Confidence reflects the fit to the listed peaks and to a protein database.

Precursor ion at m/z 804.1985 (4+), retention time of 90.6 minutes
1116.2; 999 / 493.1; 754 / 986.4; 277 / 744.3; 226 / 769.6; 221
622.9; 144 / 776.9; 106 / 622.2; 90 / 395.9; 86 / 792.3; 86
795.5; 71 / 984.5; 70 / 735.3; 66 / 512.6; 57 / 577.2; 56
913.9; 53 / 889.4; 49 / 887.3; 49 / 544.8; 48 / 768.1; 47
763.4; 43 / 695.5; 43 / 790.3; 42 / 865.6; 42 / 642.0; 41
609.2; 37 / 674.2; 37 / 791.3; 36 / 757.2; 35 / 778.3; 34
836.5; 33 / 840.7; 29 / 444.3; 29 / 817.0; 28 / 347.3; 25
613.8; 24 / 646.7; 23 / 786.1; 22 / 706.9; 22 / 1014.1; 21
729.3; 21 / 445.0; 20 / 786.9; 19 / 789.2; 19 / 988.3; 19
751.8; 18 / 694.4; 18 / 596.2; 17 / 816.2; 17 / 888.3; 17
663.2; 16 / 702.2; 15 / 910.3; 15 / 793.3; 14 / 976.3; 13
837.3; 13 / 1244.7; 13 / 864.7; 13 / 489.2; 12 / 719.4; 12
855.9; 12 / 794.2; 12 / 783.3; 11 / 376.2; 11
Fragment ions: y6 2+ 347.3 | y7 2+ 395.9 | y8 2+ 444.3 | y9 2+ 493.1 | b9 2+ 622.2 | y7 790.3 | y15 2+ 792.3 | y16 2+ 840.7 | y8 887.3 | y8 isotope 888.3 | y9 984.5 | y19 2+ 986.4
Candidates, best first:
1. (+229.16)-RVNQSENSVPPPPPPPPPLPPPPPNPIR | highly likely, 90%
Formula: C145[13C]4H234N39[15N]O39; Bonds covered: 7 of 27; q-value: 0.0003; Protein match: Shootin-1 (Shtn1, Q8K2Q9); Protein positions: 344-371; Protein's organism: Mus musculus; Observed mass: 3212.765 Da; Residues the ladder does not order: R1-V9, P14-L19, P23-R28

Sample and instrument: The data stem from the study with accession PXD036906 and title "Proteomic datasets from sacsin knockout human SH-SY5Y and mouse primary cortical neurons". Sample species: Mus musculus. The proteins were cleaved with trypsin. MS/MS fragmentation: CID. MS2 resolution: low (0.5 m/z tolerance).